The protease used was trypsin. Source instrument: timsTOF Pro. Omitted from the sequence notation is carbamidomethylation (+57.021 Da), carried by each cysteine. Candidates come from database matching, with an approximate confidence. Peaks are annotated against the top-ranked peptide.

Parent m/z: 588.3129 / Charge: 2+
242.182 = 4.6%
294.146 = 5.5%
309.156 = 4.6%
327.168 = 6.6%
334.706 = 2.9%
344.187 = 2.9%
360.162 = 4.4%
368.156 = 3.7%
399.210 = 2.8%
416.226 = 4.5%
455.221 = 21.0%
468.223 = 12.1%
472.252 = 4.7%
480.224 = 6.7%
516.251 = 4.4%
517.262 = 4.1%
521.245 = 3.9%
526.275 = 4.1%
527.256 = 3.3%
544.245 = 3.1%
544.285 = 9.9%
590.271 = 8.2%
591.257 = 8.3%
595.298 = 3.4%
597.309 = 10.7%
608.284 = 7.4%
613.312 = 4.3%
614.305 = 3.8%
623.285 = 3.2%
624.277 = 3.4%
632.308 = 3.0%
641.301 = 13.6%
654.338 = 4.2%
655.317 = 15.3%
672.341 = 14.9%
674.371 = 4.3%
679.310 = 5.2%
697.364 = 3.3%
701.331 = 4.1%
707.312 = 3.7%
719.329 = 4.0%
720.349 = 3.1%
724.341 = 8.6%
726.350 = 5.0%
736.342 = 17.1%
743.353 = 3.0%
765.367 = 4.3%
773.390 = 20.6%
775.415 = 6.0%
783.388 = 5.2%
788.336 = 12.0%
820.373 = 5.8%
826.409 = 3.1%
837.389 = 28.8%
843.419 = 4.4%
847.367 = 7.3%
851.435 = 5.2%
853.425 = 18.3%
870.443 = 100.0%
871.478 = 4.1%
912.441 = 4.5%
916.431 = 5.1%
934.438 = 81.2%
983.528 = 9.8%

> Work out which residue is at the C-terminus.
Lysine (K)

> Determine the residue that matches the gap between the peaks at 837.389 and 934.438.
The step is 97.049; proline (P) has residue mass 97.053 and matches it.

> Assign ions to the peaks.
{"242.182": "b2", "294.146": "y2", "360.162": "y5-NH3++", "416.226": "y3-CH4SO", "455.221": "PTQQ internal", "480.224": "y3", "544.245": "TQQW internal", "544.285": "y4-CH4SO", "590.271": "y4-H2O", "591.257": "y4-NH3", "608.284": "y4", "641.301": "PTQQW internal", "672.341": "y5-CH4SO", "736.342": "y5", "773.390": "y6-CH4SO", "788.336": "PTQQWM(ox) internal", "820.373": "y6-NH3", "837.389": "y6", "870.443": "y7-CH4SO", "916.431": "y7-H2O", "934.438": "y7", "983.528": "y8-CH4SO"}

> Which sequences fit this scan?
KIPTQQWM(ox)K
Match probability: 0.99

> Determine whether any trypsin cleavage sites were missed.
The count is 1, after K1.

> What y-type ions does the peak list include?
y2, y3, y4, y5, y6 and y7.

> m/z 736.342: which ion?
That's y5 at m/z 736.342, in other words the last 5 residues (QQWMK), charge 1+.